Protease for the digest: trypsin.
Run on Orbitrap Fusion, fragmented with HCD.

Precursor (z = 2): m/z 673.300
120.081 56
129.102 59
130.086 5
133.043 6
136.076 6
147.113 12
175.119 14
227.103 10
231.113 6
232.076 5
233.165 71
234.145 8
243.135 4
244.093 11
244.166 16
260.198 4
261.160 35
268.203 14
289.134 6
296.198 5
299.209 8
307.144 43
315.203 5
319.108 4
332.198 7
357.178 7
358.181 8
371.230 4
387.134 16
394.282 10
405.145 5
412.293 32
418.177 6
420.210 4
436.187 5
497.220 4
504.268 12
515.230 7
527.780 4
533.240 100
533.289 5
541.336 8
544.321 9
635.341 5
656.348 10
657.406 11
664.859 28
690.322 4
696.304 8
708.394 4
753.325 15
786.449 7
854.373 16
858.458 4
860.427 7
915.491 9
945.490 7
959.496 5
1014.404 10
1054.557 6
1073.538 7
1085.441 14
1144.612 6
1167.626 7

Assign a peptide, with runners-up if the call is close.
1. FLAC[+57.0215]TGYPEC[+57.0215]K	0.99

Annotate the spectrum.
{"120.08": "F immonium", "129.10": "y1-H2O", "130.09": "y1-NH3", "133.04": "C(cam) immonium", "136.08": "Y immonium", "147.11": "y1", "227.10": "int. PE", "232.08": "int. AC[+57.0215]", "233.17": "a2", "261.16": "b2", "289.13": "y2-H2O", "307.14": "y2", "319.11": "int. C[+57.0215]TG", "332.20": "b3", "387.13": "int. PEC[+57.0215]", "418.18": "y3-H2O", "436.19": "y3", "515.23": "y4-H2O", "533.24": "y4", "696.30": "y5", "753.33": "y6", "854.37": "y7", "1014.40": "y8", "1085.44": "y9"}
Apparently also in the isolation window: QFREELGVNVR (2+), giving y1 175.12, y5 544.32, y6 657.41, b5 690.32, y7 786.45, b7 860.43, y8 915.49, b8 959.50, b9 1073.54